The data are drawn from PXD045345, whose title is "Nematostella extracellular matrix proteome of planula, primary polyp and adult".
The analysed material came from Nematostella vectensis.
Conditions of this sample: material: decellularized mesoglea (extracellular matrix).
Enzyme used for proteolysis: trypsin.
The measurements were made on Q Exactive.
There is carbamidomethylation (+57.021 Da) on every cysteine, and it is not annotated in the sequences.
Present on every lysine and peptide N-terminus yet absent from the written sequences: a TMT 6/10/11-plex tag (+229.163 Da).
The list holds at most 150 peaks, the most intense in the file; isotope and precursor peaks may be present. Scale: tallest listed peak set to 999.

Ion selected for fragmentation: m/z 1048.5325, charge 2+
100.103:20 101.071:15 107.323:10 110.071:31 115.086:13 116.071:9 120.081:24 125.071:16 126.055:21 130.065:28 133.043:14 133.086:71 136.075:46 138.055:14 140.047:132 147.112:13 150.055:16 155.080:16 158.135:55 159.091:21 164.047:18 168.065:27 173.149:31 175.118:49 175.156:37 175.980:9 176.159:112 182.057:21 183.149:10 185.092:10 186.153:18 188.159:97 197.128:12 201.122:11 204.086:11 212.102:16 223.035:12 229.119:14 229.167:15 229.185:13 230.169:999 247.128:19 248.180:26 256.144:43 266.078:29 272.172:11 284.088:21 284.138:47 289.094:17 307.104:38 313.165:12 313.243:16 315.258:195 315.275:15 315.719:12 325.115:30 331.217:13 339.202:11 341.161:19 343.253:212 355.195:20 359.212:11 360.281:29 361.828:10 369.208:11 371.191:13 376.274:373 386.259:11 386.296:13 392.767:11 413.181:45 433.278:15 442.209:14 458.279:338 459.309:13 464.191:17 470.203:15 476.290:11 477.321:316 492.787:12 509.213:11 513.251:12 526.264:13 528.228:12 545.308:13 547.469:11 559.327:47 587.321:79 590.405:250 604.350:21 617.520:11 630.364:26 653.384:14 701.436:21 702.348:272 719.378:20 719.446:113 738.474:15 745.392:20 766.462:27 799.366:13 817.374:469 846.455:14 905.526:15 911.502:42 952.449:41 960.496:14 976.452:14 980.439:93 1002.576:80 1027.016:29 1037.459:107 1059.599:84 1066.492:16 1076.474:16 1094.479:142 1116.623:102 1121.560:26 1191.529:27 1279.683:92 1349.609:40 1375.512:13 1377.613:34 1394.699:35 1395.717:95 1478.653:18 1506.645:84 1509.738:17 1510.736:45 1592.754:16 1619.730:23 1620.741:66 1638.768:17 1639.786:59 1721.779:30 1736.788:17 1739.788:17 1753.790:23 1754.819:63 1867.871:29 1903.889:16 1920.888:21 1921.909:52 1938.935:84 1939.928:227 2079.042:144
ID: IDEDDYGGPWELTK (prob. 99%)
Calculated mass: 2095.0515 Da | Explained intensity: 64% | Backbone bonds with an ion: 13 of 13 | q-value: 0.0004 | Source protein: RAB5-interacting protein (NEMVEDRAFT_v1g103542, A7S404) | Precursor neutral mass: 2095.050 Da
Annotated peaks:
* 230.169 = intact tag
* 817.374 = b5
* 376.274 = y1
* 458.279 = b2
* 477.321 = y2
* 702.348 = b4
* 590.405 = y3
* 343.253 = b1
* 315.258 = a1
* 1094.479 = b8
* 719.446 = y4
* 1037.459 = b7
* 1116.623 = y8
* 980.439 = b6
* 1279.683 = y9
* 1506.645 = b11
* 1059.599 = y7
* 1002.576 = y6
* 587.321 = b3
* 559.327 = a3
* 284.138 = internal PW
* 136.075 = imm(Y)
* 413.181 = internal PWE
* 256.144 = internal PW-CO
* 1349.609 = a10
* 1394.699 = y10
* 1377.613 = b10
* 1191.529 = b9
* 1753.790 = y13
* 1619.730 = b12
* 159.091 = imm(W)
* 701.436 = y4-H2O
* 341.161 = internal GPW
* 1478.653 = a11
* 1509.738 = y11
* 1638.768 = y12
* 1736.788 = y13-NH3
* 212.102 = internal GGP
* 1076.474 = b8-H2O
* 155.080 = internal GP
* 905.526 = y5
* 470.203 = internal GPWE
* 526.264 = internal PWEL
* 799.366 = b5-H2O
* 459.309 = y2-H2O